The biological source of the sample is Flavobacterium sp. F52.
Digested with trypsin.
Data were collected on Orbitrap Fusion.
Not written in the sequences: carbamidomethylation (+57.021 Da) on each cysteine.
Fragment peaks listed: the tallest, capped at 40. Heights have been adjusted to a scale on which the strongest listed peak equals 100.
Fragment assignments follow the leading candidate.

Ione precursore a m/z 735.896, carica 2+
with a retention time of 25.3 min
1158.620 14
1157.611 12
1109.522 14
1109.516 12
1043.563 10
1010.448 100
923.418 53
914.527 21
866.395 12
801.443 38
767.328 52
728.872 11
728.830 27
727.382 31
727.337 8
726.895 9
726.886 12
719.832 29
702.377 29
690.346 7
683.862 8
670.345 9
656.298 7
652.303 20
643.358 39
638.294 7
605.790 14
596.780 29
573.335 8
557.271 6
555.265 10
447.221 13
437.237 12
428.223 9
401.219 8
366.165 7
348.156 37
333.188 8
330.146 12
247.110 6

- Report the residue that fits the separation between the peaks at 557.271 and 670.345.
  The gap equals 113.074 and corresponds to leucine or isoleucine (L/I), which has a residue mass of 113.084.

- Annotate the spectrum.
  573.335 = y5, 702.377 = y6 +E, 801.443 = y7 +V, 401.219 = y7^2, 914.527 = y8 +L, 1043.563 = y9 +E, 1157.611 = y10 +N, 643.358 = y11^2 +K, 428.223 = b4, 557.271 = b5 +E, 670.345 = b6 +L, 726.895 = precursor-H2O^2, 727.382 = precursor-NH3^2, 1158.620 = y10+i

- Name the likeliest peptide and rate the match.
  NAKNELVEAVEVR
ID confidence: 99%
Alternative assignments: none close